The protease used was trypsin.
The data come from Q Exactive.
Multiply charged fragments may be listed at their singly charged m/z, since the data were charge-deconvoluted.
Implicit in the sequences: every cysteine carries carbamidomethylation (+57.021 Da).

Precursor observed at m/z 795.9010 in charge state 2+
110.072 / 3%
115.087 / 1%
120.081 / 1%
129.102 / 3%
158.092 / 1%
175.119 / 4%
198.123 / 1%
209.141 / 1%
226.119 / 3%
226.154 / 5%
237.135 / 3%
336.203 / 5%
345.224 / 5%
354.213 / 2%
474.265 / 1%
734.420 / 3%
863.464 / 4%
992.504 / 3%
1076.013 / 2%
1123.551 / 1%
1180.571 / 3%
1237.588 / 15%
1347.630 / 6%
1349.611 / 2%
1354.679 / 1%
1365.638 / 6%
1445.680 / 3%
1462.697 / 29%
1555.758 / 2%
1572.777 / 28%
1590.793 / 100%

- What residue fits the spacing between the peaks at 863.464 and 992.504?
  Between the peaks lies a gap of 129.040, matching glutamate (E), for which the residue mass is 129.043.

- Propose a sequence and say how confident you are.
  1. KPQGGMEEFIEGLR	0.99

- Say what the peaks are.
  120.081 → Imm-F
158.092 → y1-NH3
175.119 → y1
226.154 → b2
336.203 → b3-H2O
345.224 → y3
354.213 → b3
474.265 → y4
734.420 → y6
863.464 → y7
992.504 → y8
1123.551 → y9
1180.571 → y10
1237.588 → y11
1347.630 → y12-H2O
1365.638 → y12
1445.680 → y13-NH3
1462.697 → y13
1590.793 → p

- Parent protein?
  EF-hand domain-containing protein (NEMVEDRAFT_v1g160631, A7RMQ1), residues 75 to 88.

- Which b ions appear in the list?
  b2 and b3.